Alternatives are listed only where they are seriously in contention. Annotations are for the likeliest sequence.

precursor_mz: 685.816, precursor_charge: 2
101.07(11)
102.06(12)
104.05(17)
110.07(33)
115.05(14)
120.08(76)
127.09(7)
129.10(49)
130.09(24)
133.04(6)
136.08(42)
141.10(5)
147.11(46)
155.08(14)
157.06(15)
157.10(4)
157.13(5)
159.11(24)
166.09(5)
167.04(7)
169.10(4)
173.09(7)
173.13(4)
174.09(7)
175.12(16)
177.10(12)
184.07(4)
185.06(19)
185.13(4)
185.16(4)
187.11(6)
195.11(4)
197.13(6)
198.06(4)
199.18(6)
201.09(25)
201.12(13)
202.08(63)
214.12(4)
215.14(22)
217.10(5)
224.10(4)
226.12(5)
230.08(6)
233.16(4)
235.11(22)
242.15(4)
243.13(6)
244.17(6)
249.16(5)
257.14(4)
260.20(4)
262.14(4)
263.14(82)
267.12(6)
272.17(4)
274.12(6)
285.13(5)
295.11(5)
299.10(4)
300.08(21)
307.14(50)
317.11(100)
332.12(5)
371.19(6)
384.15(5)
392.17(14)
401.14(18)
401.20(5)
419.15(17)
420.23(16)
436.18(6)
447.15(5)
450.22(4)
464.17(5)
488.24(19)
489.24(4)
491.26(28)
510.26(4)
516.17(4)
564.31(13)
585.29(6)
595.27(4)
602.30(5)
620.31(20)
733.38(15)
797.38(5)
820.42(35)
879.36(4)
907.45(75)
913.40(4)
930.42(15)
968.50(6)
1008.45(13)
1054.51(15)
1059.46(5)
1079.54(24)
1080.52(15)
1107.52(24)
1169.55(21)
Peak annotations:
147.11,y1 +K
307.14,y2 +C[Carbamidomethyl]
420.23,y3 +L
491.26,y4 +A
620.31,y5 +E
820.42,y7 +SL
907.45,y8 +S
1169.55,y10 +DF
202.08,b2 +SN
317.11,b3 +D
464.17,b4 +F
129.10,y1-H2O
130.09,y1-NH3
184.07,b2-H2O
185.06,b2-NH3
299.10,b3-H2O
300.08,b3-NH3
447.15,b4-NH3
174.09,a2
436.18,a4
157.13,internal-AL-CO
173.09,internal-EA-CO
173.13,internal-SL-CO
185.13,internal-AL
201.09,internal-EA
201.12,internal-SL
215.14,internal-LE-CO
217.10,internal-FS-H2O
230.08,internal-ND
235.11,internal-FS
243.13,internal-LE
274.12,internal-LC[Carbamidomethyl]
401.20,internal-SLEA
102.06,Imm-E
120.08,Imm-F
133.04,Imm-C(cam)
What it could be:
- SNDFSSLEALC[Carbamidomethyl]K	99%
Chemical formula: C57H91N15O22S; Theoretical neutral mass: 1369.6184 Da; Bond coverage: 9 of 11

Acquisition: Species: Homo sapiens. Sample conditions: strain: K562; treatment: none (nuclear proteome); extract: nuclear extract, FASP digest; method: label-free, SAX fractionation; fraction: SAX pH 6. The experiment used HCD for fragmentation.